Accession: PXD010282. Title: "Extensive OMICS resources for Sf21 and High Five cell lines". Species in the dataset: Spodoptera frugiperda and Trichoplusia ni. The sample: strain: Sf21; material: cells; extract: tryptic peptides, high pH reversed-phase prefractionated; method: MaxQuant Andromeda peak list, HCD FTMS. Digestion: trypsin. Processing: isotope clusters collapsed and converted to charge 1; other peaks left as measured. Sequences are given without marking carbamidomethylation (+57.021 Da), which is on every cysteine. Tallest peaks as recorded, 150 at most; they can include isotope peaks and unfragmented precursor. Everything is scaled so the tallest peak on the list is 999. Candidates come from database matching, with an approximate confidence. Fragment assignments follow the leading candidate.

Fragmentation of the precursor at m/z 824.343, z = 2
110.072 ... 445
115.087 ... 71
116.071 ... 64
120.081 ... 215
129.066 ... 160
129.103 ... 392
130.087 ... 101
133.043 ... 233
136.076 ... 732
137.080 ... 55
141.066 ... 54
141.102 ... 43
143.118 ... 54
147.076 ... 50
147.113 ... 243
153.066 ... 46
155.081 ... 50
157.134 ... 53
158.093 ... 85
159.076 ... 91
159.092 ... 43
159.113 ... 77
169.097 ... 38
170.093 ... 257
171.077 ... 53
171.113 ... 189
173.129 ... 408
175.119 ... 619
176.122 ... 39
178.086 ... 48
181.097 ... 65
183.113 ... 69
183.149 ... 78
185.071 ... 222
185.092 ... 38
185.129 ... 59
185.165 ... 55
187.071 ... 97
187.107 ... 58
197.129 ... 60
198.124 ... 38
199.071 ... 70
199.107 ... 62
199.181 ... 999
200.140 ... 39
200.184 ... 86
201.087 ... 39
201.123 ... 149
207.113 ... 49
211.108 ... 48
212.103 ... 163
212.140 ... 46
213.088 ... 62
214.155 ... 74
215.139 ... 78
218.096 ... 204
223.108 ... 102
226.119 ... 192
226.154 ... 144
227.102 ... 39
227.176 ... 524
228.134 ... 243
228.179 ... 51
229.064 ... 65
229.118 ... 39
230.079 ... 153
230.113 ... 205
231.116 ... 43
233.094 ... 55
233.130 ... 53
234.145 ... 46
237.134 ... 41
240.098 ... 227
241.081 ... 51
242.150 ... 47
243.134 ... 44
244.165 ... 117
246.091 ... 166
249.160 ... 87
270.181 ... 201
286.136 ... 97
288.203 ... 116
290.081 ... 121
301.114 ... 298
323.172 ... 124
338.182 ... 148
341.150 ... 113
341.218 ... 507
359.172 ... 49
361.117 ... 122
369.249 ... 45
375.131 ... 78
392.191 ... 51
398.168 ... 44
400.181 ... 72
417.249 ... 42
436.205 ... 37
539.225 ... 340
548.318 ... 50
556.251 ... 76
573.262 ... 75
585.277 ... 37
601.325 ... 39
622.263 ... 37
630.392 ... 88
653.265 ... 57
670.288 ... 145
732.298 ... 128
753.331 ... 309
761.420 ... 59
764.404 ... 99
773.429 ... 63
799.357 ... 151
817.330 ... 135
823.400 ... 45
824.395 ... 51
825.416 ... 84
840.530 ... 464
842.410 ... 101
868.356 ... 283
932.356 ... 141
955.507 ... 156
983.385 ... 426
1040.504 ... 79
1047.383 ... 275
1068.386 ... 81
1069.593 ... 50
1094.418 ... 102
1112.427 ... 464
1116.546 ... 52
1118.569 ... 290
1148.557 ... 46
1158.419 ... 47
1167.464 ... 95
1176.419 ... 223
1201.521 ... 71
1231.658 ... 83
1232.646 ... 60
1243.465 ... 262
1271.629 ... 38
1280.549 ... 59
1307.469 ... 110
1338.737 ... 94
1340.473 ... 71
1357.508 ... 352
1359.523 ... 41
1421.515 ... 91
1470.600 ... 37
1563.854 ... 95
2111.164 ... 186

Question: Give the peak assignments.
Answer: 175.119 -> y1 +R, 338.182 -> y2 +Y, 556.251 -> y3 +W(+31.99), 670.288 -> y4 +N, 817.330 -> y5 +M(+15.99), 932.356 -> y6 +D, 1047.383 -> y7 +D, 1176.419 -> y8 +E, 1307.469 -> y9 +M, 1421.515 -> y10 +N, 227.176 -> b2 +IL, 341.218 -> b3 +N, 158.093 -> y1-NH3, 539.225 -> y3-NH3, 653.265 -> y4-NH3, 753.331 -> y5-CH4SO, 868.356 -> y6-CH4SO, 983.385 -> y7-CH4SO, 1112.427 -> y8-CH4SO, 1158.419 -> y8-H2O, 1243.465 -> y9-CH4SO, 1357.508 -> y10-CH4SO, 1470.600 -> y11-CH4SO, 199.181 -> a2, 359.172 -> internal-LNM, 375.131 -> internal-NME, 136.076 -> Imm-Y, 159.092 -> Imm-W, 137.080 -> Imm-Y isotope, 176.122 -> y1 isotope, 200.184 -> a2 isotope, 228.179 -> b2 isotope

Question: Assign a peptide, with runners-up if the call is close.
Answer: ILNMEDDM(+15.99)NW(+31.99)YR (90%)

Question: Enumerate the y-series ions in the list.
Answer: y1, y2, y3, y4, y5, y6, y7, y8, y9 and y10.

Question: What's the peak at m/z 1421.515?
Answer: The peak at m/z 1421.515 comes from y10, that is, the last 10 residues (NMEDDMNWYR), charge 1+.

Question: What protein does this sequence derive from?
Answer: Growth factor receptor-bound protein 2 (LOC126912522, A0A2H1WG69, Spodoptera frugiperda), residues 27 to 38 (other genes whose proteins hold it: 1).